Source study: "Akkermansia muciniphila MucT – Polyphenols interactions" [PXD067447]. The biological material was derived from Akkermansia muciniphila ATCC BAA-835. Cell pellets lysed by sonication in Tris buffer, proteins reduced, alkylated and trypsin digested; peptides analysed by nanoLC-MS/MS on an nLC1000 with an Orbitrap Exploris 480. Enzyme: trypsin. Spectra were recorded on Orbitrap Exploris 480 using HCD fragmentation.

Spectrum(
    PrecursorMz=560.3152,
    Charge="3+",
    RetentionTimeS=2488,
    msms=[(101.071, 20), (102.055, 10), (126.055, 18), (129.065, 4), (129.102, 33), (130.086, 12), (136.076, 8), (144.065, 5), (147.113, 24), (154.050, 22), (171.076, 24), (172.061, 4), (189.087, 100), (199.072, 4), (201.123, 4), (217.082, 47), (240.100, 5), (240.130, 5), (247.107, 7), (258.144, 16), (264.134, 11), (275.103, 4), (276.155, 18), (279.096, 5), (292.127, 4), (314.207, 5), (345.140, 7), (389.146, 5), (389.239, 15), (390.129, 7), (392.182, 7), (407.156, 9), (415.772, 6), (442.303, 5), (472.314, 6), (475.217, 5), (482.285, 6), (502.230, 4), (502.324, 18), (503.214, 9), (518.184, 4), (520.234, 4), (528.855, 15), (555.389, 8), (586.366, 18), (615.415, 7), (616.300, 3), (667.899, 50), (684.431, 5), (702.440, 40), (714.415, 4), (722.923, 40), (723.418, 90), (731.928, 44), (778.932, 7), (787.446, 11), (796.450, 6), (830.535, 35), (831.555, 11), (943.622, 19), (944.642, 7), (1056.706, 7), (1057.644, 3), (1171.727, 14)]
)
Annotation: 101.07: imm Q | 102.06: imm E | 129.10: y1-H2O | 130.09: y1-NH3 | 136.08: imm Y | 147.11: y1 | 189.09: a2 | 199.07: b2-H2O | 201.12: SI internal | 217.08: b2 | 258.14: y2-H2O | 264.13: QY-CO internal | 276.16: y2 | 279.10: YD internal | 292.13: QY internal | 314.21: SIL internal | 345.14: b3 | 389.24: y3 | 392.18: YDL internal | 407.16: QYD internal | 415.77: y7^2+ | 442.30: LLKS internal | 472.31: y8^2+ | 502.32: y4 | 528.86: y9^2+ | 586.37: y10^2+ | 667.90: y11^2+ | 684.43: y6-H2O | 702.44: y6 | 722.92: y12-H2O^2+ | 723.42: y12-NH3^2+ | 731.93: y12^2+ | 787.45: y13-H2O^2+ | 796.45: y13^2+ | 830.54: y7 | 943.62: y8 | 1056.71: y9 | 1171.73: y10
Call: SEQYDLLKSILLEK [99%]
Modifications: none | Calculated monoisotopic mass: 1677.9189 Da | Share of listed intensity explained: 80% | Organism: Akkermansia muciniphila | Order taken from the database: S9-I10